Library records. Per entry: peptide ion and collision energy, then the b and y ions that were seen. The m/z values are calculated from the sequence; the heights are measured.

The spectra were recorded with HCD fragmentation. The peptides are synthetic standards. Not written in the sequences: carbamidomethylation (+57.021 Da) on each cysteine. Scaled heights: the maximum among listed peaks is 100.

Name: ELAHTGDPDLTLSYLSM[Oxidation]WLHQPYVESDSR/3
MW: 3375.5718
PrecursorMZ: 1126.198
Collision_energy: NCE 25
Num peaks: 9
262.151 60 y2
451.230 40 b4
552.278 20 b5
724.326 80 b7
952.437 60 y8
1213.078 20 b21^2
1327.134 100 y22^2
1413.158 40 y24^2
1463.682 40 y25^2

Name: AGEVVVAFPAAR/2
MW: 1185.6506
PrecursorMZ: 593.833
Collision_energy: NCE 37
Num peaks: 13
129.066 20 b2
175.119 15 y1
246.156 1 y2
258.108 68 b3
357.177 36 b4
414.246 25 y4
456.245 10 b5
555.314 2 b6
561.314 31 y5
632.352 70 y6
731.420 100 y7
830.488 72 y8
929.557 12 y9

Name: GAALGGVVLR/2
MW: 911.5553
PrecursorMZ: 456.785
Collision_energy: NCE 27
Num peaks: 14
129.066 8 b2
175.119 3 y1
200.103 38 b3
288.203 2 y2
313.187 6 b4
357.237 5 y7^2
370.208 2 b5
387.271 6 y3
392.756 1 y8^2
486.340 3 y4
543.361 18 y5
600.383 100 y6
713.467 19 y7
784.504 7 y8

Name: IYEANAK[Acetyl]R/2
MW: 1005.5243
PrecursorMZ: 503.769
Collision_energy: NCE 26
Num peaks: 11
175.119 3 y1
277.155 31 b2
345.224 4 y2
406.197 7 b3
416.262 5 y3
447.227 10 y7^2
477.234 2 b4
530.305 16 y4
601.342 39 y5
730.384 100 y6
893.448 29 y7

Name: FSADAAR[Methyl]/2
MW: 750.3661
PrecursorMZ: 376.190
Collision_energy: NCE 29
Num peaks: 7
189.135 25 y1
235.108 16 b2
260.172 6 y2
331.209 56 y3
446.236 35 y4
517.273 85 y5
604.305 100 y6

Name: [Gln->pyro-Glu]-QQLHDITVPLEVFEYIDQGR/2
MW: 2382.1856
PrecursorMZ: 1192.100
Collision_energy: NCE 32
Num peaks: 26
175.119 3 y1
232.140 3 y2
240.098 2 b2
360.199 41 y3
475.226 7 y4
490.241 25 b4
588.310 4 y5
605.268 80 b5
718.352 46 b6
751.373 8 y6
819.400 21 b7
880.416 4 y7
918.468 17 b8
1016.013 2 y17^2
1027.484 9 y8
1126.553 7 y9
1128.605 2 b10
1255.595 5 y10
1257.647 2 b11
1356.716 3 b12
1368.679 3 y11
1465.732 100 y12
1564.801 13 y13
1665.848 20 y14
1778.932 5 y15
1893.959 5 y16

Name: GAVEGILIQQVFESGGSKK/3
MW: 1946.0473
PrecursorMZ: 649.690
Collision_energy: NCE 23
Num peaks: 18
129.066 4 b2
228.134 25 b3
357.177 13 b4
414.198 3 b5
527.282 5 b6
563.315 2 y6
597.809 7 y11^2
640.366 4 b7
654.351 19 y12^2
710.893 34 y13^2
753.451 1 b8
767.435 14 y14^2
795.946 100 y15^2
839.426 2 y8
860.467 89 y16^2
910.002 15 y17^2
938.494 1 y9
1194.611 1 y11

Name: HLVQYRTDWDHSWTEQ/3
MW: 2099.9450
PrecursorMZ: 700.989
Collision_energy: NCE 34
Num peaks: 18
147.076 85 y1
251.150 100 b2
276.119 8 y2
350.219 9 b3
377.167 7 y3
478.277 4 b4
507.262 16 b8^2
563.246 3 y4
600.301 6 b9^2
657.815 64 b10^2
726.344 28 b11^2
769.860 31 b12^2
913.424 3 b14^2
925.908 3 y14^2
982.450 4 y15^2
1013.516 16 b8
1199.596 3 b9
1314.623 36 b10

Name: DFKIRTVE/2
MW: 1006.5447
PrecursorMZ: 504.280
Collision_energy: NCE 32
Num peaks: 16
148.060 14 y1
247.129 2 y2
263.103 6 b2
330.695 3 b5^2
373.232 41 y6^2
381.219 4 b6^2
391.198 2 b3
430.753 6 b7^2
446.766 46 y7^2
504.282 87 b4
617.362 100 y5
660.383 2 b5
745.457 67 y6
761.430 3 b6
860.499 4 b7
892.525 2 y7

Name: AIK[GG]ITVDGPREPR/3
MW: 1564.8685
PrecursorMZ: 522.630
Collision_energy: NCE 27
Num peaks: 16
175.119 1 y1
185.128 9 b2
272.172 26 y2
356.198 35 y6^2
413.712 2 y7^2
427.266 18 b3
463.246 4 y8^2
513.770 38 y9^2
540.350 4 b4
570.312 83 y10^2
641.398 1 b5
647.859 5 b11^2
691.381 100 y11^2
711.390 5 y6
747.923 2 y12^2
855.493 3 b7

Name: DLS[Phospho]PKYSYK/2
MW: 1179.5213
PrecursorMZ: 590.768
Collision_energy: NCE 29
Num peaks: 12
147.113 54 y1
229.118 18 b2
310.176 12 y2
393.213 30 y6^2
396.117 16 b3
397.208 14 y3
476.712 27 y7^2
560.271 30 y4
688.366 10 y5
785.419 100 y6
871.360 8 b7
952.418 7 y7

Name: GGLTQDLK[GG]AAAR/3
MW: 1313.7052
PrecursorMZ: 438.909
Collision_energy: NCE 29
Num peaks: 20
115.050 9 b2
175.119 14 y1
228.134 9 b3
246.156 12 y2
315.688 17 y5^2
317.193 33 y3
329.182 8 b4
372.230 8 y6^2
388.230 100 y4
429.743 2 y7^2
457.241 4 b5
493.773 3 y8^2
535.285 5 b10^2
544.296 16 y9^2
600.838 3 y10^2
630.368 24 y5
685.352 3 b7
743.452 10 y6
858.479 32 y7
986.538 3 y8

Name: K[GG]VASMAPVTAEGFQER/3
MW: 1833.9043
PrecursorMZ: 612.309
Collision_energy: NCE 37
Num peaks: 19
175.119 22 y1
304.162 8 y2
342.214 4 b2
351.684 3 b6^2
400.210 7 b7^2
413.251 7 b3
432.220 10 y3
500.283 6 b4
579.289 16 y4
631.323 18 b5
636.310 81 y5
702.360 100 b6
747.356 10 y14^2
765.353 59 y6
836.390 44 y7
898.482 8 b8
937.437 73 y8
1036.506 12 y9
1133.559 7 y10

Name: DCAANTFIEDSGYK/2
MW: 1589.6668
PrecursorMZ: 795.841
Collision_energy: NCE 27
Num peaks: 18
147.113 6 y1
276.065 72 b2
310.176 3 y2
347.102 100 b3
367.198 8 y3
418.139 30 b4
454.230 28 y4
532.182 8 b5
569.257 25 y5
633.230 14 b6
698.299 44 y6
780.298 4 b7
811.383 55 y7
958.452 73 y8
1059.499 60 y9
1173.542 95 y10
1244.579 70 y11
1315.616 62 y12